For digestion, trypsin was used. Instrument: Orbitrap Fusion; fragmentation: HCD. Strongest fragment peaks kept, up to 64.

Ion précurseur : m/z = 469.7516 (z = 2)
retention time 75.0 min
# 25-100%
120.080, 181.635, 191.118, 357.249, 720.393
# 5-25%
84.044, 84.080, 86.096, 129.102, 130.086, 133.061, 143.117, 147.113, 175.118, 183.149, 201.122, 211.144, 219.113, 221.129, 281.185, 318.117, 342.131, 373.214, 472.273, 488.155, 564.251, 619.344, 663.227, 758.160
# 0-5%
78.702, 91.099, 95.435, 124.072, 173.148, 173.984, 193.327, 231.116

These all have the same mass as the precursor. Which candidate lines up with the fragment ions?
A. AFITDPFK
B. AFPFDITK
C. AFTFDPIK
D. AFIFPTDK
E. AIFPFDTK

Candidate C. Matched b and y ions by option: 3 for A, 3 for B, 6 for C, 3 for D and 1 for E.

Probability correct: 99%
Assigned peaks:
147.113,y1+ +K
357.249,y3+ +PI
472.273,y4+ +D
619.344,y5+ +F
720.393,y6+ +T
219.113,b2+ +AF
129.102,y1-H2O+
130.086,y1-NH3+
564.251,b5-H2O+
191.118,a2+
183.149,PI-CO internal
211.144,PI internal
84.080,Imm-K-NH3
86.096,Imm-L/I
120.080,Imm-F